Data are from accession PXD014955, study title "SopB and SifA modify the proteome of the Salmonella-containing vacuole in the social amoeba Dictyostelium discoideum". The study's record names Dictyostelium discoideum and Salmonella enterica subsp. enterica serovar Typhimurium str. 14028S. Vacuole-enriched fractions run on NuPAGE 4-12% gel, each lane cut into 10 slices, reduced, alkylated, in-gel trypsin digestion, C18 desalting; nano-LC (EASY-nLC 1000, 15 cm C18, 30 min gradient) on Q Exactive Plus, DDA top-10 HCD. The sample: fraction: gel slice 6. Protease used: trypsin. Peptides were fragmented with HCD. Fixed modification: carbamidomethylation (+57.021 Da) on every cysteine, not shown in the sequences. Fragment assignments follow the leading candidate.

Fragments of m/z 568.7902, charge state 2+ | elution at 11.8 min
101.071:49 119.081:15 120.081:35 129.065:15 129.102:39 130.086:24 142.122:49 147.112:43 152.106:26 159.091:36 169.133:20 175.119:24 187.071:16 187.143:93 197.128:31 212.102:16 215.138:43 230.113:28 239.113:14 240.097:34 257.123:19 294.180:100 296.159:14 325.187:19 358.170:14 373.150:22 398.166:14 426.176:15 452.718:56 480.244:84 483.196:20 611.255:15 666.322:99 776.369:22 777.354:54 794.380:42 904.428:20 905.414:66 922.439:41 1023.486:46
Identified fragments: 147.112 -> y1 +K, 294.180 -> y2 +F, 480.244 -> y4 +GE, 666.322 -> y5 +W, 794.380 -> y6 +Q, 922.439 -> y7 +Q, 1023.486 -> y8 +T, 215.138 -> b2 +LT, 129.102 -> y1-H2O, 130.086 -> y1-NH3, 776.369 -> y6-H2O, 777.354 -> y6-NH3, 904.428 -> y7-H2O, 905.414 -> y7-NH3, 452.718 -> y7-H2O++, 197.128 -> b2-H2O, 325.187 -> b3-H2O, 187.143 -> a2, 187.071 -> GE internal, 212.102 -> TQ-H2O internal, 230.113 -> TQ internal, 257.123 -> QQ internal, 358.170 -> TQQ internal, 373.150 -> WGE internal, 101.071 -> immonium Q, 120.081 -> immonium F, 159.091 -> immonium W
Assignment: LTQQWGEFK (99%)
Modifications: none; Formula: C53H77N13O15; Precursor mass error: -0.3 ppm; Bond coverage: 7 of 8; Source protein: Branched-chain-amino-acid aminotransferase (bcaA, Q54N47); Protein positions: 287-295; Precursor neutral mass: 1135.566 Da; Order not fixed by the main ion series: G6-E7